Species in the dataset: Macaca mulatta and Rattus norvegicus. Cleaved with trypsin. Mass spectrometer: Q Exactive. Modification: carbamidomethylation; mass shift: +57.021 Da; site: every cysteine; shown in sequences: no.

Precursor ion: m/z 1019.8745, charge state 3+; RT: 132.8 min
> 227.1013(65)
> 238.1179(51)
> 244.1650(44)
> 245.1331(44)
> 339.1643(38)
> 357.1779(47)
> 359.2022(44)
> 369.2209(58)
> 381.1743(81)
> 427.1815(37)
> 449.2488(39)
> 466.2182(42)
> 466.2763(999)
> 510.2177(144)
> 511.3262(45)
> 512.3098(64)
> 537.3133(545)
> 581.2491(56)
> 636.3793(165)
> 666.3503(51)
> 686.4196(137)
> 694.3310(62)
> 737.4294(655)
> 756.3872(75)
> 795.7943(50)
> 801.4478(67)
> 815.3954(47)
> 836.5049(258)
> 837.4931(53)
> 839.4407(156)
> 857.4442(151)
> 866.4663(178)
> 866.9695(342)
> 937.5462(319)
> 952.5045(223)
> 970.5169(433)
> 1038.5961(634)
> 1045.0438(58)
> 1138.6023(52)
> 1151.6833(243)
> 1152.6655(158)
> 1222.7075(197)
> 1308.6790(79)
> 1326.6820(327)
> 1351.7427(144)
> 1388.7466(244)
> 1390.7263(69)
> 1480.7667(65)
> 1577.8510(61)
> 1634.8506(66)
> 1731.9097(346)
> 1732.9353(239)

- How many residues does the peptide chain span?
  Length: 31 residues.

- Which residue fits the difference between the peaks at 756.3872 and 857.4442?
  Observed 101.0570, residue mass 101.0477, matched to threonine (T).

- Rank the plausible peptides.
  1) GSEGKPSLTLPASTPGPEEALTTVTVAPPPR (99%)

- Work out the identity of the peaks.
  y3 at 369.22 | y4 at 466.28 | y5 at 537.31 | y6 at 636.38 | y7 at 737.43 | y8 at 836.50 | y9 at 937.55 | y10 at 1038.60 | y11 at 1151.68 | y12 at 1222.71 | y13 at 1351.74 | y15 at 1577.85 | y16 at 1634.85 | y17 at 1731.91 | y17++ at 866.47 | b8 at 756.39 | b9 at 857.44 | b10 at 970.52 | b12 at 1138.60 | b14 at 1326.68 | b16 at 1480.77 | y4-NH3 at 449.25 | b9-H2O at 839.44 | b10-H2O at 952.50 | b14-H2O at 1308.68 | internal PE at 227.10 | internal PAST at 357.18 | internal PGPE at 381.17 | internal PEEA at 427.18 | internal PGPEE at 510.22 | internal PSLTL at 512.31 | y17++ M+1 at 866.97

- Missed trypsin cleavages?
  No missed sites.

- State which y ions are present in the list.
  y3, y4, y5, y6, y7, y8, y9, y10, y11, y12, y13, y15, y16 and y17.

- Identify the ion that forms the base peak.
  For m/z 466.2763, the assignment is y4: the last 4 residues (PPPR), charge 1+.